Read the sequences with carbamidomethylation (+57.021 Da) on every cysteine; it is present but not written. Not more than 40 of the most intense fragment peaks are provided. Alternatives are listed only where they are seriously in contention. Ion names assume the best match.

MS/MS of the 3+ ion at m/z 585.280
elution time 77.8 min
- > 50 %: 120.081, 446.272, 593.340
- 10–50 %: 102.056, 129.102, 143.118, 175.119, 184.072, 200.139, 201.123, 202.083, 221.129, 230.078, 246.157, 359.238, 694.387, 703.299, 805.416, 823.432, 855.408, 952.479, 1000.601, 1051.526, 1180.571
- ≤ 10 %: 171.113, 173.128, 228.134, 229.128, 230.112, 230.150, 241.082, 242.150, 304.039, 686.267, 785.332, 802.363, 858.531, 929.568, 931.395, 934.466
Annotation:
| m/z | ion |
|---|---|
| 446.272 | y4 |
| 593.340 | y5 |
| 120.081 | imm. F |
| 694.387 | y6 |
| 823.432 | y7 |
| 175.119 | y1 |
| 952.479 | y8 |
| 359.238 | y3 |
| 246.157 | y2 |
| 230.078 | b2 |
| 703.299 | b6 |
| 102.056 | imm. E |
| 1180.571 | y10 |
| 1051.526 | y9 |
| 805.416 | y7-H2O |
| 201.123 | int(SI) |
| 202.083 | a2 |
| 686.267 | b6-NH3 |
| 229.128 | y2-NH3 |
| 173.128 | int(SI-CO) |
| 802.363 | b7 |
| 230.150 | int(TK) |
| 931.395 | b8 |
| 934.466 | y8-H2O |
| 785.332 | b7-NH3 |
Rank 1: NDDTKEVEETFSIAR, probability 99%
Elemental formula: C73H116N20O30 | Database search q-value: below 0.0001 | Observed mass: 1752.818 Da | Order not shown by the fragments: N1-D2, D3-K5

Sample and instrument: Taxon: Helicobacter cinaedi CCUG 18818 = ATCC BAA-847. Proteome of Helicobacter cinaedi strain BAA-847 was profiled under standard culture conditions and after 24 h infection of M1-type macrophages derived from donor blood, to find proteins linked to pathogenicity and foam cell formation. Experimental condition: strain: ATCC BAA-847. Digest: trypsin. The mass spectrometer was Q Exactive HF.